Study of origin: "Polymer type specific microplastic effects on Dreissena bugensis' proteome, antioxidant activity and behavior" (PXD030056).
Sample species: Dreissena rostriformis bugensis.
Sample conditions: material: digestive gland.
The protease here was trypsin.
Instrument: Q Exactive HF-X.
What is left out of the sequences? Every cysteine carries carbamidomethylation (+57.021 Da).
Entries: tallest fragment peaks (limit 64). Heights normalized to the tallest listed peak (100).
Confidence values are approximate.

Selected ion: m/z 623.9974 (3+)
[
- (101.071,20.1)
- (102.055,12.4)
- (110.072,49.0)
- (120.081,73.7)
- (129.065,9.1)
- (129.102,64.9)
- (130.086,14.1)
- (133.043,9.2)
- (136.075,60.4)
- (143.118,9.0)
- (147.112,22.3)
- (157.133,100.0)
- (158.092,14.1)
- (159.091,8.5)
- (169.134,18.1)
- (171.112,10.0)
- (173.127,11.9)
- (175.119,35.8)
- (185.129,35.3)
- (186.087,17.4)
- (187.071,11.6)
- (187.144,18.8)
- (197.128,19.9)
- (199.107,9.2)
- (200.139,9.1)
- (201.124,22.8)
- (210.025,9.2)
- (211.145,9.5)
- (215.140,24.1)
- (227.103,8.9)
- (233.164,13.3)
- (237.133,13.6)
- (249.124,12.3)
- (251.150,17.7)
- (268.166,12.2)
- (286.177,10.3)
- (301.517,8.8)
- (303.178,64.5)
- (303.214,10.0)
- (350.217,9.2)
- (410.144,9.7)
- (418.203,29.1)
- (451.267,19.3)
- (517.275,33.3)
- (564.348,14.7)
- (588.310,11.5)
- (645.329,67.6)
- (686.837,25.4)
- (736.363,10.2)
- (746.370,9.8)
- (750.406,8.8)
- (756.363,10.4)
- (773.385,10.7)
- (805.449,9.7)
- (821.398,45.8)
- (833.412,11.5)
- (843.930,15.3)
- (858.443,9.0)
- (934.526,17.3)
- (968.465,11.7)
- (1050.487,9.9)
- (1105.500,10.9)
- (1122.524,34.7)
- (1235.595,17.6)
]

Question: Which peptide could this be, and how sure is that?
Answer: AITLVHLGEYQGAVDGAR (confident)

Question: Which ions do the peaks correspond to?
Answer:
101.07,imm(Q)
102.06,imm(E)
110.07,imm(H)
129.07,GA internal
136.08,imm(Y)
143.12,LG-CO internal
157.13,a2
158.09,y1-NH3
171.11,LG internal
175.12,y1
185.13,b2
186.09,QG internal
187.07,GE internal
187.14,IT-CO internal
197.13,IT-H2O internal
215.14,IT internal
237.13,VH internal
251.15,HL internal
268.17,b3-H2O
286.18,b3
303.18,y3
350.22,LVH internal
418.20,y4
451.27,TLVH internal
517.28,y5
588.31,y6
645.33,y7
686.84,y13²⁺
736.36,y14²⁺
756.36,y8-NH3
773.39,y8
934.53,b9
1105.50,y11-NH3
1122.52,y11
1235.60,y12

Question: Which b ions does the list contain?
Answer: b2, b3 and b9.